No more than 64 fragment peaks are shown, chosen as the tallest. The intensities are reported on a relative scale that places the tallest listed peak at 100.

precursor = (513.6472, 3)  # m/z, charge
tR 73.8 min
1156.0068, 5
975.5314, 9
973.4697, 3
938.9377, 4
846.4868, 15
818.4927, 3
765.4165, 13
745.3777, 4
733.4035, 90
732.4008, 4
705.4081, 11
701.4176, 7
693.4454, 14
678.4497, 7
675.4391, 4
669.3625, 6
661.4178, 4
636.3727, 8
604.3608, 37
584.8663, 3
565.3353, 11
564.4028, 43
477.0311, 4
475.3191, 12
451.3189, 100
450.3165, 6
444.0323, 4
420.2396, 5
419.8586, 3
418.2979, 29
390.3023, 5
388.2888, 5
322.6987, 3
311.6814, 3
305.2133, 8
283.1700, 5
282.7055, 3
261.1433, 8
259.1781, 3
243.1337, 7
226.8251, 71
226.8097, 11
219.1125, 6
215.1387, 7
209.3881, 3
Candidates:
1. [TMTpro]-LGEELELK[TMTpro] - very strong, 99%
Formula: C57[13C]14H121N11[15N]4O21 | Theoretical neutral mass: 1537.9213 Da | Share of listed intensity explained: 64% | From protein: Peptide chain release factor 2 (prfB, Q6MMY2) | Protein's organism: Bdellovibrio bacteriovorus | Neutral mass: 1537.920 Da | Residues whose order the peaks leave open: none
Ion assignments: 215.1387 int. EL-CO | 243.1337 int. EL | 282.7055 y2^2 | 305.2133 intact tag | 390.3023 a1 | 418.2979 b1 | 451.3189 y1 | 475.3191 b2 | 564.4028 y2 | 604.3608 b3 | 675.4391 y3-H2O | 693.4454 y3 | 705.4081 a4 | 733.4035 b4 | 818.4927 a5 | 846.4868 b5 | 975.5314 b6

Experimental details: Sample origin: Bdellovibrio bacteriovorus HD100. Recorded for this sample: strain: HD100 and K-12 MG1655; material: cell pellet; genotype: wild type; medium: Ca/HEPES buffer. Proteolysis was carried out with trypsin. Instrument for these spectra: Orbitrap Fusion Lumos.